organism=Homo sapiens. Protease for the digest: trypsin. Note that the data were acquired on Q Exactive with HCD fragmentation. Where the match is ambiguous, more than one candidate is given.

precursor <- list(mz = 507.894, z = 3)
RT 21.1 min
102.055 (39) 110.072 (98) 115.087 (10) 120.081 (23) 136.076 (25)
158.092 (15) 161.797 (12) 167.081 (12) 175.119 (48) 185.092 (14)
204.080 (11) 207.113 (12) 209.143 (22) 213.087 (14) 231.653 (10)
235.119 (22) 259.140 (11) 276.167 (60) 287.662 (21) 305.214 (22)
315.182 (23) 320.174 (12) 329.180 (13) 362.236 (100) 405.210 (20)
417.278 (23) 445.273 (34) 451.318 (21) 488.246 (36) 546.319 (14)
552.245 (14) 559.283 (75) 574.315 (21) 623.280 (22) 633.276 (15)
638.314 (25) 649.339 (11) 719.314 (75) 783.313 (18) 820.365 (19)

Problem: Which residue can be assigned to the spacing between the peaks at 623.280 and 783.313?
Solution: The residue matching the gap of 160.033 is cysteine (C) with carbamidomethylation, residue mass 160.031.

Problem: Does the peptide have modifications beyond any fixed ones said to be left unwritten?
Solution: Yes, it bears a TMTpro tag on the N-terminus, oxidation on M2, carbamidomethylation on C5 and oxidation on M7.

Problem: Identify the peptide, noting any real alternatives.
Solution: (tmtpro)-GM(ox)ETC(cam)AM(ox)ETR
Posterior probability: 99%
Could also be: none

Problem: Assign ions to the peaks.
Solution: y1 175.119, y2 276.167, y3 405.210, y4 552.245, y5 623.280, y6 783.313, b1 362.236, b3 638.314, y1-NH3 158.092, y2-NH3 259.140, y4-CH4SO 488.246, y5-CH4SO 559.283, y6-CH4SO 719.314, y7-CH4SO 820.365, b2-CH4SO 445.273, b3-CH4SO 574.315, immonium E 102.055, intact tag 305.214

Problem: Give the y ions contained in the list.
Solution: y1, y2, y3, y4, y5 and y6.

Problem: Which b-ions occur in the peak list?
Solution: b1 and b3.

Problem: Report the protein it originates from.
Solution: Cleavage stimulation factor subunit 2 tau variant (CSTF2T, Q9H0L4), residues 437 to 446.

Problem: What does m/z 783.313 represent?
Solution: The identity of the m/z 783.313 peak is y6: the last 6 residues (CAMETR), charge 1+.